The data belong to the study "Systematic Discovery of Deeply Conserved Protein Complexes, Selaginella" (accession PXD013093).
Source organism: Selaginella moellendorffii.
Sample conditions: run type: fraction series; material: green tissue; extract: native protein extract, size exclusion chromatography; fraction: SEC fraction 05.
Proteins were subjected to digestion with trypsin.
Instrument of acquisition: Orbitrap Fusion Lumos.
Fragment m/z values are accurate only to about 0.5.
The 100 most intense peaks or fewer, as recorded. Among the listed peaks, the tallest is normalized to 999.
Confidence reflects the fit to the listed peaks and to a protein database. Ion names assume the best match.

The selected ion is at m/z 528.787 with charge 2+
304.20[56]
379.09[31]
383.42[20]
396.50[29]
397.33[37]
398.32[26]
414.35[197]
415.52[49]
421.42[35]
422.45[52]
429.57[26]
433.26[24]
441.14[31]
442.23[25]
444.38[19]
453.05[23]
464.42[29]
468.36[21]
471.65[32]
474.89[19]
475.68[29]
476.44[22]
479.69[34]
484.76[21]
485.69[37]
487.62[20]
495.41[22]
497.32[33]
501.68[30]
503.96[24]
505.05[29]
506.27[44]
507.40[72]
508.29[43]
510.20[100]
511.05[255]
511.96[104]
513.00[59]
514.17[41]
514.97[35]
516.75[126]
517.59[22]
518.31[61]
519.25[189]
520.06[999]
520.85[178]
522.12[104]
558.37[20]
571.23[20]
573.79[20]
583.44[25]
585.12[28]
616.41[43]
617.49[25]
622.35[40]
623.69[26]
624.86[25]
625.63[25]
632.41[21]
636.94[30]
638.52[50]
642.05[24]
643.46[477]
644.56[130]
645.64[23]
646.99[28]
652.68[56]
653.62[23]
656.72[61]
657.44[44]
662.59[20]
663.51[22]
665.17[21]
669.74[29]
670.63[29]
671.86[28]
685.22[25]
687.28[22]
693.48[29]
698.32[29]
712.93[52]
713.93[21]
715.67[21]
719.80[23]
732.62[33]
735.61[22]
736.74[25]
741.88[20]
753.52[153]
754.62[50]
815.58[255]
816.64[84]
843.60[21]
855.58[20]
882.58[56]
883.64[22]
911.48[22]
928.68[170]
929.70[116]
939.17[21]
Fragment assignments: 304.20 (y2 +ER), 433.26 (y3 +E), 643.46 (y5 +PI), 815.58 (y7 +GD), 928.68 (y8 +L), 414.35 (b4), 753.52 (b7 +PIE), 882.58 (b8 +E), 397.33 (b4-NH3), 520.06 (precursor-H2O^2), 415.52 (b4 isotope), 644.56 (y5 isotope), 754.62 (b7 isotope), 816.64 (y7 isotope), 883.64 (b8 isotope), 929.70 (y8 isotope)
Interpretation: KLGDPIEER - near certain
Formula: C45H77N13O16; Calculated monoisotopic mass: 1055.5611 Da; Backbone bonds with an ion: 6 of 8; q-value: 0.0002; Residues whose order the peaks leave open: G3-D4, P5-I6